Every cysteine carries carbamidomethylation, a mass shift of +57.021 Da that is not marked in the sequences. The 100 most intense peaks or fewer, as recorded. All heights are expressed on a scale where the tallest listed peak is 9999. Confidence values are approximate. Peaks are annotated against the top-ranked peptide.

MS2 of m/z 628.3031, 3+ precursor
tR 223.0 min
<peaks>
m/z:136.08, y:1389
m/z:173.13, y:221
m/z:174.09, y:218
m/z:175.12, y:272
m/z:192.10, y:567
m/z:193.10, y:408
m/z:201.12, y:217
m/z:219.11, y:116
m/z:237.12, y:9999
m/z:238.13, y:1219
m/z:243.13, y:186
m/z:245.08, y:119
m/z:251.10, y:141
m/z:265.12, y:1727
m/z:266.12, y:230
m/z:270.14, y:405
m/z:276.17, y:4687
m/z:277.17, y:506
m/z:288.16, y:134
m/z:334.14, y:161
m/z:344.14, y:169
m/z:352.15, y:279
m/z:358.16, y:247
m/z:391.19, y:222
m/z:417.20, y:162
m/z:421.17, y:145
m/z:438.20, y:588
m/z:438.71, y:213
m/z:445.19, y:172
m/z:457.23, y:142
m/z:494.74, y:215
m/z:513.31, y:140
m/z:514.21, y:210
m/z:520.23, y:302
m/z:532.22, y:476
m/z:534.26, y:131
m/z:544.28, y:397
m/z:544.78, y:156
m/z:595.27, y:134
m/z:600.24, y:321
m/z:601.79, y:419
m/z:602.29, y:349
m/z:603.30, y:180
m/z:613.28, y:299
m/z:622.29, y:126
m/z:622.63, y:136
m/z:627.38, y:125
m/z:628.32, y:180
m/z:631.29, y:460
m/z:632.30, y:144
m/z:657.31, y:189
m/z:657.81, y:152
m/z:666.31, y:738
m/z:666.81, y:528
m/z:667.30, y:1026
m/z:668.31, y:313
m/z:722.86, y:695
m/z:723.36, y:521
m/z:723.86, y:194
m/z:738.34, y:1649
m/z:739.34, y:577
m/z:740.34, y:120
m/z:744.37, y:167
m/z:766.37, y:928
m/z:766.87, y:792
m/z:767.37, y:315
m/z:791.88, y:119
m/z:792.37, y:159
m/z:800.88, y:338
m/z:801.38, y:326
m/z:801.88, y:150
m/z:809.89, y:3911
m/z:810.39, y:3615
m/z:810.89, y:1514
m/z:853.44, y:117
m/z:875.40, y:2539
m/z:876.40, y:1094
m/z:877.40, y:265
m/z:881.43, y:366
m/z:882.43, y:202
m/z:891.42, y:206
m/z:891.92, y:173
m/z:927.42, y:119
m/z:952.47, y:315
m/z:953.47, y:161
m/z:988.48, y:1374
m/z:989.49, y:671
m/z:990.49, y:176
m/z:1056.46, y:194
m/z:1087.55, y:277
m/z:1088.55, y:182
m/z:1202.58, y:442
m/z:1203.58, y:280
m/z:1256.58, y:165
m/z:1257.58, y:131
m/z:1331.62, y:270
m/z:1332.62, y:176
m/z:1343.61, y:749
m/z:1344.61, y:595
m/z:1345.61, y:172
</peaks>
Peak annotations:
m/z 175.12: y1
m/z 276.17: y2
m/z 391.19: y3
m/z 520.23: y4
m/z 667.30: y5
m/z 738.34: y6
m/z 875.40: y7
m/z 438.20: y7^2+
m/z 988.48: y8
m/z 494.74: y8^2+
m/z 1087.55: y9
m/z 544.28: y9^2+
m/z 1202.58: y10
m/z 601.79: y10^2+
m/z 1331.62: y11
m/z 666.31: y11^2+
m/z 722.86: y12^2+
m/z 766.37: y13^2+
m/z 809.89: y14^2+
m/z 891.42: y15^2+
m/z 265.12: b2
m/z 352.15: b3
m/z 657.31: y11-H2O^2+
m/z 800.88: y14-H2O^2+
m/z 334.14: b3-H2O
m/z 421.17: b4-H2O
m/z 534.26: b5-H2O
m/z 237.12: a2
m/z 622.29: p-H2O^3+
m/z 173.13: SL-CO internal
m/z 201.12: SL internal
m/z 219.11: AF internal
m/z 243.13: LE internal
m/z 245.08: ED internal
m/z 251.10: YS internal
m/z 270.14: SSL-H2O internal
m/z 288.16: SSL internal
m/z 344.14: EDV internal
m/z 358.16: LED internal
m/z 417.20: SSLE internal
m/z 445.19: SLED internal
m/z 457.23: LEDV internal
m/z 136.08: imm Y
m/z 238.13: a2 isotope
m/z 266.12: b2 isotope
m/z 277.17: y2 isotope
m/z 438.71: y7^2+ isotope
m/z 602.29: y10^2+ isotope
m/z 622.63: p-H2O^3+ isotope
m/z 657.81: y11-H2O^2+ isotope
m/z 666.81: y11^2+ isotope
m/z 668.31: y5 isotope
m/z 723.36: y12^2+ isotope
m/z 723.86: y12^2+ 2nd isotope
m/z 739.34: y6 isotope
m/z 740.34: y6 2nd isotope
m/z 766.87: y13^2+ isotope
m/z 767.37: y13^2+ 2nd isotope
m/z 801.38: y14-H2O^2+ isotope
m/z 801.88: y14-H2O^2+ 2nd isotope
m/z 810.39: y14^2+ isotope
m/z 810.89: y14^2+ 2nd isotope
m/z 876.40: y7 isotope
m/z 877.40: y7 2nd isotope
m/z 891.92: y15^2+ isotope
m/z 989.49: y8 isotope
m/z 990.49: y8 2nd isotope
m/z 1088.55: y9 isotope
m/z 1203.58: y10 isotope
m/z 1332.62: y11 isotope
Best candidate: TYSSLEDVIHAFEDTR
Confidence: 90%
Mods: none; Mass error: +6.9 ppm; Matched intensity: 87%; Bond coverage: 15 of 15; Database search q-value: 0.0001; Precursor neutral mass: 1881.887 Da

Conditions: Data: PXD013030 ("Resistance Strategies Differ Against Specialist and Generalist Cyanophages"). Sample conditions: organism: Synechococcus; treatment: cyanophage infection. Proteins were digested with trypsin. The mass spectrometer used was Q Exactive, with HCD as the fragmentation method.